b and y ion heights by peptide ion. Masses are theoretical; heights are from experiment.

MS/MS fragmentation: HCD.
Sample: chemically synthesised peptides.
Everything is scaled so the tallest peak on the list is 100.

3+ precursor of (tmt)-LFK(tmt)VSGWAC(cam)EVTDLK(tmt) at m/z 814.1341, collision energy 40
mass: 343.2543 | relInt: 51 | annotation: b1
mass: 376.2757 | relInt: 100 | annotation: y1
mass: 424.2939 | relInt: 17 | annotation: b3²⁺
mass: 473.8281 | relInt: 9 | annotation: b4²⁺
mass: 489.3598 | relInt: 94 | annotation: y2
mass: 490.3227 | relInt: 9 | annotation: b2
mass: 517.3442 | relInt: 16 | annotation: b5²⁺
mass: 545.8549 | relInt: 31 | annotation: b6²⁺
mass: 604.3867 | relInt: 23 | annotation: y3
mass: 638.8945 | relInt: 27 | annotation: b7²⁺
mass: 674.4131 | relInt: 26 | annotation: b8²⁺
mass: 705.4344 | relInt: 47 | annotation: y4
mass: 754.4284 | relInt: 24 | annotation: b9²⁺
mass: 804.5028 | relInt: 24 | annotation: y5
mass: 818.9497 | relInt: 34 | annotation: b10²⁺
mass: 847.5806 | relInt: 16 | annotation: b3
mass: 868.4839 | relInt: 8 | annotation: b11²⁺
mass: 933.5454 | relInt: 16 | annotation: y6
mass: 946.6490 | relInt: 7 | annotation: b4
mass: 976.5212 | relInt: 13 | annotation: b13²⁺
mass: 1033.6810 | relInt: 8 | annotation: b5
mass: 1049.5740 | relInt: 6 | annotation: y14²⁺
mass: 1090.7025 | relInt: 12 | annotation: b6
mass: 1093.5760 | relInt: 14 | annotation: y7
mass: 1164.6132 | relInt: 14 | annotation: y8
mass: 1276.7819 | relInt: 7 | annotation: b7
mass: 1350.6925 | relInt: 5 | annotation: y9
mass: 1407.7140 | relInt: 5 | annotation: y10
mass: 1494.7460 | relInt: 7 | annotation: y11

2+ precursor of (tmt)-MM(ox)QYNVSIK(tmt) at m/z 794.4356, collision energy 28
mass: 361.2107 | relInt: 33 | annotation: b1
mass: 376.2757 | relInt: 100 | annotation: y1
mass: 489.3598 | relInt: 23 | annotation: y2
mass: 508.2461 | relInt: 13 | annotation: b2
mass: 576.3918 | relInt: 63 | annotation: y3
mass: 636.3047 | relInt: 16 | annotation: b3
mass: 675.4603 | relInt: 24 | annotation: y4
mass: 789.5032 | relInt: 34 | annotation: y5
mass: 799.3680 | relInt: 11 | annotation: b4
mass: 913.4109 | relInt: 7 | annotation: b5
mass: 952.5665 | relInt: 20 | annotation: y6
mass: 1012.4794 | relInt: 14 | annotation: b6
mass: 1080.6251 | relInt: 11 | annotation: y7
mass: 1099.5114 | relInt: 8 | annotation: b7
mass: 1212.5955 | relInt: 10 | annotation: b8

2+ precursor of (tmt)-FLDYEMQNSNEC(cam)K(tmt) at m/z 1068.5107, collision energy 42
mass: 376.2757 | relInt: 23 | annotation: y1
mass: 377.2386 | relInt: 70 | annotation: b1
mass: 490.3227 | relInt: 23 | annotation: b2
mass: 536.3064 | relInt: 24 | annotation: y2
mass: 605.3496 | relInt: 100 | annotation: b3
mass: 665.3490 | relInt: 7 | annotation: y3
mass: 768.4130 | relInt: 18 | annotation: b4
mass: 779.3919 | relInt: 6 | annotation: y4
mass: 866.4240 | relInt: 6 | annotation: y5
mass: 897.4556 | relInt: 26 | annotation: b5
mass: 980.4669 | relInt: 5 | annotation: y6
mass: 1028.4961 | relInt: 5 | annotation: b6
mass: 1108.5254 | relInt: 1 | annotation: y7
mass: 1156.5546 | relInt: 3 | annotation: b7
mass: 1239.5659 | relInt: 1 | annotation: y8
mass: 1270.5975 | relInt: 2 | annotation: b8

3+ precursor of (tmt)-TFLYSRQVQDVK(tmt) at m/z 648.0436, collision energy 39
mass: 331.2179 | relInt: 39 | annotation: b1
mass: 376.2757 | relInt: 100 | annotation: y1
mass: 475.3441 | relInt: 92 | annotation: y2
mass: 478.2863 | relInt: 79 | annotation: b2
mass: 499.2870 | relInt: 16 | annotation: b6²⁺
mass: 590.3711 | relInt: 40 | annotation: y3
mass: 591.3704 | relInt: 100 | annotation: b3
mass: 676.8798 | relInt: 11 | annotation: b9²⁺
mass: 718.4297 | relInt: 27 | annotation: y4
mass: 734.3933 | relInt: 38 | annotation: b10²⁺
mass: 754.4337 | relInt: 48 | annotation: b4
mass: 806.4564 | relInt: 9 | annotation: y11²⁺
mass: 817.4981 | relInt: 14 | annotation: y5
mass: 841.4657 | relInt: 23 | annotation: b5
mass: 945.5566 | relInt: 11 | annotation: y6
mass: 997.5668 | relInt: 11 | annotation: b6
mass: 1467.7793 | relInt: 6 | annotation: b10

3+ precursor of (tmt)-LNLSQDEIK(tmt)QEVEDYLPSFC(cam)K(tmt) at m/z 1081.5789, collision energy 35
mass: 343.2543 | relInt: 18 | annotation: b1
mass: 376.2757 | relInt: 16 | annotation: y1
mass: 434.2334 | relInt: 3 | annotation: y5²⁺
mass: 457.2972 | relInt: 18 | annotation: b2
mass: 536.3064 | relInt: 15 | annotation: y2
mass: 570.3813 | relInt: 12 | annotation: b3
mass: 657.4133 | relInt: 8 | annotation: b4
mass: 683.3748 | relInt: 11 | annotation: y3
mass: 750.4453 | relInt: 13 | annotation: b9²⁺
mass: 770.4068 | relInt: 8 | annotation: y4
mass: 785.4719 | relInt: 5 | annotation: b5
mass: 814.4746 | relInt: 11 | annotation: b10²⁺
mass: 867.4596 | relInt: 100 | annotation: y5
mass: 878.9959 | relInt: 23 | annotation: b11²⁺
mass: 900.4988 | relInt: 22 | annotation: b6
mass: 928.5301 | relInt: 11 | annotation: b12²⁺
mass: 980.5436 | relInt: 15 | annotation: y6
mass: 993.0514 | relInt: 9 | annotation: b13²⁺
mass: 1029.5414 | relInt: 15 | annotation: b7
mass: 1050.5649 | relInt: 53 | annotation: b14²⁺
mass: 1051.0557 | relInt: 53 | annotation: y13²⁺
mass: 1107.5977 | relInt: 3 | annotation: y14²⁺
mass: 1132.0966 | relInt: 21 | annotation: b15²⁺
mass: 1142.6255 | relInt: 9 | annotation: b8
mass: 1143.6069 | relInt: 23 | annotation: y7
mass: 1172.1190 | relInt: 7 | annotation: y15²⁺
mass: 1188.6385 | relInt: 16 | annotation: b16²⁺
mass: 1229.6324 | relInt: 2 | annotation: y16²⁺
mass: 1258.6339 | relInt: 9 | annotation: y8
mass: 1337.1777 | relInt: 4 | annotation: y18²⁺
mass: 1387.6765 | relInt: 9 | annotation: y9
mass: 1486.7449 | relInt: 6 | annotation: y10
mass: 1499.8834 | relInt: 2 | annotation: b9
mass: 1615.7875 | relInt: 3 | annotation: y11
mass: 1743.8461 | relInt: 2 | annotation: y12

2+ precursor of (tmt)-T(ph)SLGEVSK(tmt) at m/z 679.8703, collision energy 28
mass: 376.2757 | relInt: 36 | annotation: y1
mass: 411.1842 | relInt: 100 | annotation: b1
mass: 463.3078 | relInt: 46 | annotation: y2
mass: 498.2162 | relInt: 15 | annotation: b2
mass: 562.3762 | relInt: 44 | annotation: y3
mass: 611.3003 | relInt: 35 | annotation: b3
mass: 668.3218 | relInt: 13 | annotation: b4
mass: 691.4188 | relInt: 18 | annotation: y4
mass: 748.4402 | relInt: 70 | annotation: y5
mass: 797.3644 | relInt: 23 | annotation: b5
mass: 861.5243 | relInt: 24 | annotation: y6
mass: 896.4328 | relInt: 17 | annotation: b6
mass: 948.5563 | relInt: 96 | annotation: y7

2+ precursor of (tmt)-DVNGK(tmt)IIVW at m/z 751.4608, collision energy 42
mass: 205.0972 | relInt: 7 | annotation: y1
mass: 304.1656 | relInt: 4 | annotation: y2
mass: 345.1971 | relInt: 59 | annotation: b1
mass: 444.2656 | relInt: 17 | annotation: b2
mass: 472.8102 | relInt: 34 | annotation: y6²⁺
mass: 486.7976 | relInt: 100 | annotation: b5²⁺
mass: 543.3396 | relInt: 91 | annotation: b6²⁺
mass: 558.3085 | relInt: 19 | annotation: b3
mass: 599.8817 | relInt: 48 | annotation: b7²⁺
mass: 615.3300 | relInt: 19 | annotation: b4
mass: 649.4158 | relInt: 10 | annotation: b8²⁺
mass: 944.6130 | relInt: 9 | annotation: y6
mass: 972.5878 | relInt: 9 | annotation: b5
mass: 1058.6560 | relInt: 4 | annotation: y7
mass: 1085.6719 | relInt: 4 | annotation: b6
mass: 1157.7244 | relInt: 4 | annotation: y8

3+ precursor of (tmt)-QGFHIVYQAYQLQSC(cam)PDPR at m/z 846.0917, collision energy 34
mass: 175.1190 | relInt: 9 | annotation: y1
mass: 272.1717 | relInt: 100 | annotation: y2
mass: 350.1924 | relInt: 51 | annotation: b4²⁺
mass: 358.2288 | relInt: 2 | annotation: b1
mass: 406.7345 | relInt: 34 | annotation: b5²⁺
mass: 415.2502 | relInt: 2 | annotation: b2
mass: 456.2687 | relInt: 27 | annotation: b6²⁺
mass: 484.2514 | relInt: 2 | annotation: y4
mass: 537.8004 | relInt: 8 | annotation: b7²⁺
mass: 562.3187 | relInt: 12 | annotation: b3
mass: 601.8296 | relInt: 16 | annotation: b8²⁺
mass: 637.3481 | relInt: 17 | annotation: b9²⁺
mass: 644.2820 | relInt: 2 | annotation: y5
mass: 699.3776 | relInt: 19 | annotation: b4
mass: 718.8798 | relInt: 3 | annotation: b10²⁺
mass: 731.3141 | relInt: 4 | annotation: y6
mass: 782.9091 | relInt: 5 | annotation: b11²⁺
mass: 812.4617 | relInt: 10 | annotation: b5
mass: 839.4512 | relInt: 2 | annotation: b12²⁺
mass: 859.3727 | relInt: 5 | annotation: y7
mass: 911.5300 | relInt: 7 | annotation: b6
mass: 972.4567 | relInt: 5 | annotation: y8
mass: 1074.5934 | relInt: 2 | annotation: b7
mass: 1100.5153 | relInt: 3 | annotation: y9
mass: 1202.6520 | relInt: 2 | annotation: b8
mass: 1263.5786 | relInt: 3 | annotation: y10
mass: 1273.6891 | relInt: 1 | annotation: b9
mass: 1334.6157 | relInt: 3 | annotation: y11
mass: 1625.7377 | relInt: 1 | annotation: y13

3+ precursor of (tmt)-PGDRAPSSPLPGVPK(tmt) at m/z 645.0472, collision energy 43
mass: 237.1679 | relInt: 5 | annotation: y2²⁺
mass: 328.1899 | relInt: 7 | annotation: b4²⁺
mass: 363.7084 | relInt: 2 | annotation: b5²⁺
mass: 376.2757 | relInt: 23 | annotation: y1
mass: 384.2444 | relInt: 2 | annotation: b2
mass: 412.2348 | relInt: 2 | annotation: b6²⁺
mass: 455.7508 | relInt: 3 | annotation: b7²⁺
mass: 473.3285 | relInt: 100 | annotation: y2
mass: 499.2714 | relInt: 18 | annotation: b3
mass: 547.7932 | relInt: 8 | annotation: b9²⁺
mass: 572.3969 | relInt: 3 | annotation: y3
mass: 604.3353 | relInt: 7 | annotation: b10²⁺
mass: 629.4184 | relInt: 5 | annotation: y4
mass: 652.8616 | relInt: 2 | annotation: b11²⁺
mass: 655.3725 | relInt: 3 | annotation: b4
mass: 681.3724 | relInt: 10 | annotation: b12²⁺
mass: 717.9351 | relInt: 2 | annotation: y12²⁺
mass: 726.4711 | relInt: 14 | annotation: y5
mass: 997.5264 | relInt: 2 | annotation: b8
mass: 1207.6632 | relInt: 2 | annotation: b10

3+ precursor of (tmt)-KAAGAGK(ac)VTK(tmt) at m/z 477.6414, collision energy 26
mass: 373.7523 | relInt: 2 | annotation: y4²⁺
mass: 376.2757 | relInt: 7 | annotation: y1
mass: 428.2661 | relInt: 24 | annotation: b7²⁺
mass: 477.3234 | relInt: 100 | annotation: y2
mass: 500.3394 | relInt: 1 | annotation: b3
mass: 528.3242 | relInt: 1 | annotation: b9²⁺
mass: 557.3608 | relInt: 2 | annotation: b4
mass: 576.3918 | relInt: 16 | annotation: y3
mass: 628.3979 | relInt: 4 | annotation: b5
mass: 685.4194 | relInt: 2 | annotation: b6
mass: 803.5188 | relInt: 1 | annotation: y5
mass: 855.5250 | relInt: 3 | annotation: b7

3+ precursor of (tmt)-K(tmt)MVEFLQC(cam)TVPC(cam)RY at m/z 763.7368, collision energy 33
mass: 182.0812 | relInt: 9 | annotation: y1
mass: 294.2177 | relInt: 14 | annotation: b1²⁺
mass: 298.1365 | relInt: 6 | annotation: y4²⁺
mass: 338.1823 | relInt: 7 | annotation: y2
mass: 359.7379 | relInt: 14 | annotation: b2²⁺
mass: 409.2721 | relInt: 22 | annotation: b3²⁺
mass: 473.7934 | relInt: 97 | annotation: b4²⁺
mass: 547.3276 | relInt: 100 | annotation: b5²⁺
mass: 587.4281 | relInt: 13 | annotation: b1
mass: 595.2657 | relInt: 83 | annotation: y4
mass: 603.8697 | relInt: 72 | annotation: b6²⁺
mass: 667.8990 | relInt: 46 | annotation: b7²⁺
mass: 694.3341 | relInt: 8 | annotation: y5
mass: 718.4686 | relInt: 6 | annotation: b2
mass: 747.9143 | relInt: 10 | annotation: b8²⁺
mass: 795.3818 | relInt: 32 | annotation: y6
mass: 798.4381 | relInt: 13 | annotation: b9²⁺
mass: 847.9724 | relInt: 12 | annotation: b10²⁺
mass: 946.5796 | relInt: 13 | annotation: b4
mass: 955.4124 | relInt: 43 | annotation: y7
mass: 1083.4711 | relInt: 29 | annotation: y8
mass: 1093.6479 | relInt: 14 | annotation: b5
mass: 1196.5551 | relInt: 10 | annotation: y9
mass: 1206.7321 | relInt: 7 | annotation: b6

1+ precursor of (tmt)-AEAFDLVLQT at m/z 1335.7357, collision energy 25
mass: 301.2073 | relInt: 2 | annotation: b1
mass: 430.2499 | relInt: 7 | annotation: b2
mass: 501.2870 | relInt: 8 | annotation: b3
mass: 648.3555 | relInt: 11 | annotation: b4
mass: 763.3824 | relInt: 49 | annotation: b5
mass: 876.4664 | relInt: 48 | annotation: b6
mass: 975.5349 | relInt: 100 | annotation: b7
mass: 1088.6189 | relInt: 61 | annotation: b8
mass: 1216.6775 | relInt: 47 | annotation: b9

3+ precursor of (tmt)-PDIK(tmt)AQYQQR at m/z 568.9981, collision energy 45
mass: 175.1190 | relInt: 85 | annotation: y1
mass: 303.1775 | relInt: 12 | annotation: y2
mass: 327.2230 | relInt: 2 | annotation: b1
mass: 431.2361 | relInt: 10 | annotation: y3
mass: 442.2499 | relInt: 100 | annotation: b2
mass: 456.7996 | relInt: 46 | annotation: b4²⁺
mass: 492.3181 | relInt: 30 | annotation: b5²⁺
mass: 555.3340 | relInt: 17 | annotation: b3
mass: 556.3474 | relInt: 56 | annotation: b6²⁺
mass: 575.8301 | relInt: 5 | annotation: y7²⁺
mass: 594.2994 | relInt: 14 | annotation: y4
mass: 632.3722 | relInt: 32 | annotation: y8²⁺
mass: 637.8791 | relInt: 9 | annotation: b7²⁺
mass: 689.8857 | relInt: 3 | annotation: y9²⁺
mass: 701.9084 | relInt: 6 | annotation: b8²⁺
mass: 722.3580 | relInt: 10 | annotation: y5
mass: 765.9377 | relInt: 8 | annotation: b9²⁺
mass: 793.3951 | relInt: 18 | annotation: y6
mass: 1150.6531 | relInt: 3 | annotation: y7
mass: 1378.7640 | relInt: 3 | annotation: y9

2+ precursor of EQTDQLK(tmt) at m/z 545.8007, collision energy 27
mass: 258.1085 | relInt: 20 | annotation: b2
mass: 359.1561 | relInt: 4 | annotation: b3
mass: 376.2757 | relInt: 100 | annotation: y1
mass: 417.2502 | relInt: 12 | annotation: y5²⁺
mass: 489.3598 | relInt: 61 | annotation: y2
mass: 617.4184 | relInt: 32 | annotation: y3
mass: 732.4453 | relInt: 27 | annotation: y4
mass: 833.4930 | relInt: 47 | annotation: y5